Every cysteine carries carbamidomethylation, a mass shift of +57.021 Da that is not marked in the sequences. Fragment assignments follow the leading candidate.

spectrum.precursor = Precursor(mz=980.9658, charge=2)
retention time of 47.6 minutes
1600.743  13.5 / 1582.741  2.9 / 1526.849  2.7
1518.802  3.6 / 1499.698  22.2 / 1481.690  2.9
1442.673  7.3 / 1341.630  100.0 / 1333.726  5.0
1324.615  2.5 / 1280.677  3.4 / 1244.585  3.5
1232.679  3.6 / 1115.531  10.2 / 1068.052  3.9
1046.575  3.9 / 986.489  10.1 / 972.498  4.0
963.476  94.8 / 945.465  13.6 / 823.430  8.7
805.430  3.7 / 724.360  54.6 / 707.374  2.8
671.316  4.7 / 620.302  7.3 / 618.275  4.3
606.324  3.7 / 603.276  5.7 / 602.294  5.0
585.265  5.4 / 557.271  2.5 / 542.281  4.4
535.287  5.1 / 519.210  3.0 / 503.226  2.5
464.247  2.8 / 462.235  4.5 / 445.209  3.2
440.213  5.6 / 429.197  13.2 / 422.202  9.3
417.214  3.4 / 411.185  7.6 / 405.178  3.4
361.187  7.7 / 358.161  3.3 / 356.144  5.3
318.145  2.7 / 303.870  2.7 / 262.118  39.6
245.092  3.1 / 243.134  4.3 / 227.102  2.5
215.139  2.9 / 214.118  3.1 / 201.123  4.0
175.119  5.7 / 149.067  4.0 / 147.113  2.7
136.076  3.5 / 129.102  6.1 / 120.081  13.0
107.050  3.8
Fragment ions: y1 +R (175.119); y4 +STT (464.247); y6 +PY (724.360); y7 +V (823.430); y8 +Y (986.489); y9 +Q[+0.9840] (1115.531); y10 +E (1244.585); y11 +P (1341.630); y11++ (671.316); y12 +T (1442.673); y13 +G (1499.698); y14 +T (1600.743); b2 +FN (262.118); b3 +V (361.187); b4 +T (462.235); b6 +GT (620.302); y11-NH3 (1324.615); y13-H2O (1481.690); y14-H2O (1582.741); b2-NH3 (245.092); b4-NH3 (445.209); b6-H2O (602.294); b6-NH3 (603.276); int VT (201.123); int NV (214.118); int PE (227.102); int PEQ[+0.9840] (356.144); int PEQ[+0.9840]Y (519.210); int PEQ[+0.9840]YV (618.275); imm. F (120.081); imm. Y (136.076)
Match: FNVTGTPEQ[+0.9840]YVPYSTTR
Probability: 99%
Modifications: deamidation on Q9
Chemical formula: C88H129N21O30
Calculated monoisotopic mass: 1959.9214 Da
Precursor mass error: -2.2 ppm
Bond coverage: 12 of 16
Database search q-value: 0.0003
Protein match: NADH dehydrogenase [ubiquinone] 1 alpha subcomplex subunit 12 (NDUFA12, Q9UI09)
Residues: 115-131
Protein's organism: Homo sapiens
Residues the ladder does not order: F1-N2, P12-Y13, S14-T16

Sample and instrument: The sample under study is from Homo sapiens. Conditions of this sample: material: right atrium biopsy; clinical group: mitral valve regurgitation; fraction: 4. Digest: trypsin. Instrument: Q Exactive, HCD.